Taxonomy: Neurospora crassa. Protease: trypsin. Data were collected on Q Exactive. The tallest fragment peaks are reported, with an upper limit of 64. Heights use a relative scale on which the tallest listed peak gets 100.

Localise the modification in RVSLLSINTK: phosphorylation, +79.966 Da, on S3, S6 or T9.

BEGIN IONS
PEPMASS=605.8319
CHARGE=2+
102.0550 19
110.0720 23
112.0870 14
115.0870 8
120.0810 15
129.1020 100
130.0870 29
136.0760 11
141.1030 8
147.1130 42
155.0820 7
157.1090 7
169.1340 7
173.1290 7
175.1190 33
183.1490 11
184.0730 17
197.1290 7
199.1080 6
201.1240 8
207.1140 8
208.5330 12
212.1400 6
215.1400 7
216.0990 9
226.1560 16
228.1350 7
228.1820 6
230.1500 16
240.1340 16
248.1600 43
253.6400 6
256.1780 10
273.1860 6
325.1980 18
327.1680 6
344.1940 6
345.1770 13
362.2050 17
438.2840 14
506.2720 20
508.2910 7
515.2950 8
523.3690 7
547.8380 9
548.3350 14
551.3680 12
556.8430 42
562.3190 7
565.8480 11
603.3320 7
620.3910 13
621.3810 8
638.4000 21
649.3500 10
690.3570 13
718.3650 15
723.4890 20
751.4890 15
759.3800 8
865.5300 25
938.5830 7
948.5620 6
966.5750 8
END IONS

The location is S3: RVS[+79.9663]LLSINTK. Supporting ion data: y5 at 562.3190 and b5 at 649.3500. Fit: S3, not S6. Agreement with y2 at 248.1600, y3 at 362.2050 and b5 at 649.3500 is found for S3 but not for T9.

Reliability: almost certain, 99%
Fragment matches: 112.09 is imm. R-NH3 | 129.10 is y1-H2O | 130.09 is y1-NH3 | 147.11 is y1 | 228.18 is a2 | 230.15 is y2-H2O | 248.16 is y2 | 256.18 is b2 | 325.20 is b3-H3PO4 | 344.19 is y3-H2O | 345.18 is y3-NH3 | 362.21 is y3 | 438.28 is b4-H3PO4 | 551.37 is b5-H3PO4 | 556.84 is p-H3PO4++ | 562.32 is y5 | 638.40 is b6-H3PO4 | 649.35 is b5 | 718.37 is b6-H2O | 751.49 is b7-H3PO4 | 865.53 is b8-H3PO4 | 966.58 is b9-H3PO4